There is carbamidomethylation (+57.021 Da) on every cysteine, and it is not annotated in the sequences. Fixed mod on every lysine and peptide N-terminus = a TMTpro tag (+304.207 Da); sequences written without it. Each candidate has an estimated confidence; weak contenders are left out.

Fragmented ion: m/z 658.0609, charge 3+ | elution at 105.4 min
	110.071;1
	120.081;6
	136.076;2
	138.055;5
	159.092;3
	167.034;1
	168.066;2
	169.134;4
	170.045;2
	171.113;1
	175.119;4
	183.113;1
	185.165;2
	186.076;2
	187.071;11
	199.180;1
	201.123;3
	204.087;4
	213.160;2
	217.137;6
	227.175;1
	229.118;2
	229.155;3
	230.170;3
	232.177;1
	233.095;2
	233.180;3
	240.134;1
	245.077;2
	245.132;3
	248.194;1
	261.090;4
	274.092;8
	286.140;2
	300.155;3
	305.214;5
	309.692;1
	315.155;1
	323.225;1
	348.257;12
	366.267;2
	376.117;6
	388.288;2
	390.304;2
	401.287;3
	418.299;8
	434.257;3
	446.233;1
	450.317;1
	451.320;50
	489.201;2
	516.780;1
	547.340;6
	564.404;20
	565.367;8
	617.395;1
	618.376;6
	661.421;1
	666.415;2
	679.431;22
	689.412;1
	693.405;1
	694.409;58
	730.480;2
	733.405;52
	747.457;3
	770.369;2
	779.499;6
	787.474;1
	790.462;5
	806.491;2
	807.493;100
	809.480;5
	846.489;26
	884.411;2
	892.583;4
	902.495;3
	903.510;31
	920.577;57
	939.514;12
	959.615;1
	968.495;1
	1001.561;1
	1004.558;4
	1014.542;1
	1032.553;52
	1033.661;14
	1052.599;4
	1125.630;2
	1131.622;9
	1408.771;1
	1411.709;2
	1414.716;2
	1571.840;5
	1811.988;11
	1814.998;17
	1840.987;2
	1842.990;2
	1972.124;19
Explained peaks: 120.08 [imm(F)], 199.18 [internal LI-CO], 201.12 [internal DI-CO], 217.14 [internal LM-CO], 227.18 [internal LI], 229.12 [internal DI], 233.10 [internal ME-CO], 245.08 [internal ED], 245.13 [internal LM], 261.09 [internal ME], 305.21 [intact tag], 376.12 [internal MED], 390.30 [a1], 418.30 [b1], 451.32 [y1], 489.20 [internal LMED], 564.40 [y2], 565.37 [b2], 661.42 [y3-H2O], 666.42 [a3], 679.43 [y3], 694.41 [b3], 779.50 [a4], 790.46 [y4-H2O], 807.49 [b4], 892.58 [a5], 920.58 [b5], 939.51 [y5], 1033.66 [b6], 1052.60 [y6], 1408.77 [b9]
Leading candidate: LFELILMEDIK
Reliability: 0.99
Also possible: none close
PTMs: only the fixed ones
Molecular formula: C80[13C]14H156N14[15N]4O24S
Precursor mass error: -0.2 ppm
Intensity explained: 52%
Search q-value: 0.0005
Species: Rattus norvegicus
Observed mass: 1971.161 Da
Order not fixed by the main ion series: M7-E8

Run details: The sample comes from Rattus norvegicus. Digestion was done with trypsin. Instrument = Q Exactive HF.